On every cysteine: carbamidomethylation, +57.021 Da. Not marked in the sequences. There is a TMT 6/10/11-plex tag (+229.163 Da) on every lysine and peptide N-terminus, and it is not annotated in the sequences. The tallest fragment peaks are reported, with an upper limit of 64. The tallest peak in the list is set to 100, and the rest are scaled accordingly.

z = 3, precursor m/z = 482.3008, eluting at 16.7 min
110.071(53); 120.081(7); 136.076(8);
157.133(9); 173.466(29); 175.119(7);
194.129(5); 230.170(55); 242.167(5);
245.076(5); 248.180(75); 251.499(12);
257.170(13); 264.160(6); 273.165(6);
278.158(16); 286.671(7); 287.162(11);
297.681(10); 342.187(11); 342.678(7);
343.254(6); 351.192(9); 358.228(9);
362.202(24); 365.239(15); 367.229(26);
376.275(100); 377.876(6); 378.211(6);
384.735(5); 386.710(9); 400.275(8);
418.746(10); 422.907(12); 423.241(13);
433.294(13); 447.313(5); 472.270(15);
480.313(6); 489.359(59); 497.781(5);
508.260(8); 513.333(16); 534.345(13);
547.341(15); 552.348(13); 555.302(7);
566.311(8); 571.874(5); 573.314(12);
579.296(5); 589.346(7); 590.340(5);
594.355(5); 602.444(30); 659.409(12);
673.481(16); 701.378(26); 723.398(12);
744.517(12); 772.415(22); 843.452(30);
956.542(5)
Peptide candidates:
- QNTQAALLK	99%
Mods: only the fixed ones | Molecular formula: C58[13C]8H115N15[15N]2O18 | Mass error: -0.6 ppm | Matched intensity: 39% | Bonds covered: 8 of 8 | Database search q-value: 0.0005 | Precursor neutral mass: 1443.881 Da
Assigned peaks: 230.170 is cleaved tag | 358.228 is b1 | 376.275 is y1 | 472.270 is b2 | 489.359 is y2 | 573.314 is b3 | 602.444 is y3 | 673.481 is y4 | 701.378 is b4 | 744.517 is y5 | 772.415 is b5 | 843.452 is b6 | 956.542 is b7

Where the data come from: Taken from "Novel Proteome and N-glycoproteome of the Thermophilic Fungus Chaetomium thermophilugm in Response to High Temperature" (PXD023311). Taxonomy: Thermochaetoides thermophila. The protease here was trypsin. Instrument used: Q Exactive Plus. Fragmentation used: HCD.